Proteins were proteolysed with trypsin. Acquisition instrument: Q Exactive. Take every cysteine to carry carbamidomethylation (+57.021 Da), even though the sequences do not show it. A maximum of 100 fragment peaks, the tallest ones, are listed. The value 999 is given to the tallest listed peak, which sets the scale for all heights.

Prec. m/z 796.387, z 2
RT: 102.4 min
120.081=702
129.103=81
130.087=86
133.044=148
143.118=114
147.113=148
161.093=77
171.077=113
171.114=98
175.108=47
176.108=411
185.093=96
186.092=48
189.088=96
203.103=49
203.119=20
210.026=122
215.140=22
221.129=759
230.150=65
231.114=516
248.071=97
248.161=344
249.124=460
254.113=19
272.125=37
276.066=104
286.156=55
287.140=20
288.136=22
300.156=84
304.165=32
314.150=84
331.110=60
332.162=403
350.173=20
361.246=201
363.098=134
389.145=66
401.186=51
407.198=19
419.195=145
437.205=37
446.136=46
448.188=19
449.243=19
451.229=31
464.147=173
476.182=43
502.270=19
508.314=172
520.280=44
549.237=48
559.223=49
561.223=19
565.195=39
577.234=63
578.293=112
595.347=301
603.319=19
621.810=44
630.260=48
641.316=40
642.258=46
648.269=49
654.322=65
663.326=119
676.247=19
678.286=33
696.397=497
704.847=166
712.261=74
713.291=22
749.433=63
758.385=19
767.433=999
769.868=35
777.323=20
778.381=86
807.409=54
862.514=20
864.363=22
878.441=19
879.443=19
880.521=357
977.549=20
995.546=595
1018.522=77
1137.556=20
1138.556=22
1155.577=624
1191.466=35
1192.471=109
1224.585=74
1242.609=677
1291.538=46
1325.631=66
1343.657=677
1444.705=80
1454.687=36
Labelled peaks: 147.11 is y1 | 248.16 is y2 | 361.25 is y3 | 508.31 is y4 | 595.35 is y5 | 696.40 is y6 | 767.43 is y7 | 880.52 is y8 | 995.55 is y9 | 1155.58 is y10 | 578.29 is y10 2+ | 1242.61 is y11 | 621.81 is y11 2+ | 1343.66 is y12 | 1444.71 is y13 | 249.12 is b2 | 350.17 is b3 | 437.21 is b4 | 712.26 is b6 | 129.10 is y1-H2O | 130.09 is y1-NH3 | 230.15 is y2-H2O | 862.51 is y8-H2O | 1137.56 is y10-H2O | 1138.56 is y10-NH3 | 663.33 is y12-H2O 2+ | 231.11 is b2-H2O | 332.16 is b3-H2O | 419.20 is b4-H2O | 221.13 is a2 | 161.09 is int. TS-CO | 171.08 is int. TS-H2O | 175.11 is int. TT-CO | 185.09 is int. TT-H2O | 189.09 is int. TS | 203.10 is int. TT | 215.14 is int. LT | 248.07 is int. SC | 276.07 is int. CD | 300.16 is int. DIA | 363.10 is int. SCD | 449.24 is int. TSFL | 464.15 is int. TSCD | 476.18 is int. SCDI | 120.08 is imm F | 133.04 is imm C(cam)
Ranked matches:
* FTTSCDIATSFLTK (very strong, 99%)
Modified residues: only the fixed ones
Chemical formula: C70H110N16O24S
Calculated mass: 1590.7600 Da
Matched intensity: 78%
Backbone bonds with an ion: 13 of 13
Order not shown by the fragments: none